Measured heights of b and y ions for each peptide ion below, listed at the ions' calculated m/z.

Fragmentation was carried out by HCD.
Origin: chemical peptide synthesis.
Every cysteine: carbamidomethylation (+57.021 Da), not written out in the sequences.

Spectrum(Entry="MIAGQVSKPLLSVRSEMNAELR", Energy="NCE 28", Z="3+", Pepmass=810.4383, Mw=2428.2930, msms=[(175.119, 5, "y1"), (245.132, 21, "b2"), (288.203, 21, "y2"), (316.169, 5, "b3"), (501.249, 5, "b5"), (600.317, 11, "b6"), (807.935, 53, "y14++"), (871.983, 16, "y15++"), (915.499, 100, "y16++"), (965.033, 53, "y17++"), (1029.062, 11, "y18++"), (1057.573, 42, "y19++"), (1071.556, 16, "b20++"), (1093.092, 74, "y20++")])

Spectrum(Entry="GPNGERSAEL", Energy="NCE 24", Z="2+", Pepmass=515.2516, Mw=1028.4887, msms=[(132.102, 25, "y1"), (155.081, 12, "b2"), (261.145, 12, "y2"), (449.704, 100, "b9++"), (486.741, 25, "y9++"), (575.315, 12, "y5"), (704.357, 6, "y6"), (761.379, 38, "y7"), (769.359, 38, "b8"), (875.422, 38, "y8"), (898.401, 38, "b9")])

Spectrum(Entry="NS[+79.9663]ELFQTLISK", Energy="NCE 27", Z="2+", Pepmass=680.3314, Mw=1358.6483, msms=[(147.113, 9, "y1"), (234.145, 39, "y2"), (282.049, 11, "b2"), (347.229, 18, "y3"), (411.091, 12, "b3"), (460.313, 9, "y4"), (524.175, 9, "b4"), (561.361, 18, "y5"), (689.419, 31, "y6"), (836.488, 100, "y7"), (949.572, 40, "y8"), (1078.614, 12, "y9")])

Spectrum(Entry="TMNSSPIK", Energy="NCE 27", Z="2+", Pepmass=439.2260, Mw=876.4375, msms=[(147.113, 10, "y1"), (233.095, 14, "b2"), (260.197, 2, "y2"), (357.250, 15, "y3"), (388.702, 4, "y7++"), (444.282, 6, "y4"), (531.314, 13, "y5"), (645.357, 100, "y6"), (776.397, 12, "y7")])

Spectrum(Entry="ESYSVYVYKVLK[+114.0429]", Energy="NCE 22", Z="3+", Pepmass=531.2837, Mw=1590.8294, msms=[(187.624, 2, "y2++"), (217.082, 8, "b2"), (261.156, 45, "y1"), (301.205, 5, "y4++"), (374.240, 22, "y2"), (380.145, 1, "b3"), (382.737, 13, "y5++"), (432.271, 20, "y6++"), (473.308, 11, "y3"), (513.803, 100, "y7++"), (560.271, 1, "b9++"), (563.337, 29, "y8++"), (566.246, 3, "b5"), (601.403, 11, "y4"), (606.853, 37, "y9++"), (609.806, 2, "b10++"), (666.348, 1, "b11++"), (688.385, 21, "y10++"), (729.309, 7, "b6"), (731.901, 4, "y11++"), (764.466, 58, "y5"), (863.535, 23, "y6"), (1026.598, 14, "y7"), (1218.604, 2, "b10")])

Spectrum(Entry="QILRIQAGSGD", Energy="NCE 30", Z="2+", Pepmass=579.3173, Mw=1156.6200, msms=[(134.045, 45, "y1"), (191.066, 94, "y2"), (242.150, 28, "b2"), (278.098, 41, "y3"), (335.120, 23, "y4"), (406.157, 35, "y5"), (440.772, 5, "b8++"), (511.335, 10, "b4"), (512.799, 13, "b10++"), (534.215, 9, "y6"), (624.419, 15, "b5"), (647.299, 5, "y7"), (752.478, 43, "b6"), (803.401, 23, "y8"), (823.515, 35, "b7"), (880.536, 27, "b8"), (916.485, 100, "y9"), (967.568, 21, "b9"), (1024.590, 5, "b10"), (1029.569, 8, "y10")])

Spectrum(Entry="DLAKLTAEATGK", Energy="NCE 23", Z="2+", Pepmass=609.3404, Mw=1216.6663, msms=[(147.113, 16, "y1"), (204.134, 25, "y2"), (229.118, 39, "b2"), (300.155, 27, "b3"), (305.182, 18, "y3"), (376.219, 27, "y4"), (428.250, 20, "b4"), (459.766, 53, "y9++"), (495.285, 87, "y10++"), (505.262, 8, "y5"), (541.334, 39, "b5"), (551.827, 54, "y11++"), (576.299, 22, "y6"), (642.382, 11, "b6"), (677.346, 81, "y7"), (713.419, 6, "b7"), (790.430, 100, "y8"), (842.462, 12, "b8"), (913.499, 9, "b9"), (918.525, 34, "y9"), (989.563, 18, "y10"), (1014.547, 7, "b10"), (1071.568, 7, "b11")])